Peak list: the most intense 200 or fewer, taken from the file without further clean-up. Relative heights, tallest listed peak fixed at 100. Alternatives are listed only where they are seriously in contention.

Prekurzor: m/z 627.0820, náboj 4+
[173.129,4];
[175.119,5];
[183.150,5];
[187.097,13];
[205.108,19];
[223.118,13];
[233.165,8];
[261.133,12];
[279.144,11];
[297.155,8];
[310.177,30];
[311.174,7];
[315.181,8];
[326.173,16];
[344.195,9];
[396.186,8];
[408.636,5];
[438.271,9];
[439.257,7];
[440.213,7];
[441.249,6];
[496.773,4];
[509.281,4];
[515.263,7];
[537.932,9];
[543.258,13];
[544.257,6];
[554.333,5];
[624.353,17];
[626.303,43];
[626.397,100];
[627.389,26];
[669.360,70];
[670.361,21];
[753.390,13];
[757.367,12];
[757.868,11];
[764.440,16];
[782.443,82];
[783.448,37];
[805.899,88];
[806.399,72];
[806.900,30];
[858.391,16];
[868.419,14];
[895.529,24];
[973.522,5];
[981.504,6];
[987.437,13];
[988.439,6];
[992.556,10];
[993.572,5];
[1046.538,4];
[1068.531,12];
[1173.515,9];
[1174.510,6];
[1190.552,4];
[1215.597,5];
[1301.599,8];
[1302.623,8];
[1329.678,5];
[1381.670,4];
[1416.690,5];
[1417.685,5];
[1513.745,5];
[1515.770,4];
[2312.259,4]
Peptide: KTNPLDLLPPSNFSLDEWKYK
Certainty: 99%
Other contenders: none in contention
Modified residues: none | Calculated mass: 2504.2951 Da | Bond coverage: 16 of 20 | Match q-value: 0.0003 | Protein match: Elongation factor 1-gamma, putative (PF3D7_1338300, A0A5K1K967) | Location: 251-271 | Protein's organism: Plasmodium falciparum | Stretches of unproven order: K1-N3, S11-N12, Y20-K21
Fragment annotation: {"310.177": "y2", "315.181": "int WK", "326.173": "b6-H2O^2", "344.195": "b3", "396.186": "int PPSN", "438.271": "y3", "439.257": "b8-H2O^2", "440.213": "int NPLD", "441.249": "b4", "543.258": "int PPSNF", "544.257": "int PPSNF isotope", "554.333": "b5", "624.353": "y4", "669.360": "b6", "670.361": "b6 isotope", "753.390": "y5", "757.367": "y12^2", "757.868": "y12^2 isotope", "764.440": "b7-H2O", "782.443": "b7", "783.448": "b7 isotope", "805.899": "y13^2", "806.399": "y13^2 isotope", "806.900": "y13^2 2nd isotope", "868.419": "y6", "895.529": "b8", "981.504": "y7", "1068.531": "y8", "1215.597": "y9", "1416.690": "y11", "1417.685": "y11 isotope", "1513.745": "y12"}

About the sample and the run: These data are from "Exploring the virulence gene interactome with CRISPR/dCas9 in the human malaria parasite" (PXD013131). Organism: Plasmodium falciparum 3D7. The proteins had been digested by trypsin. Instrument = Q Exactive HF-X; fragmentation = HCD.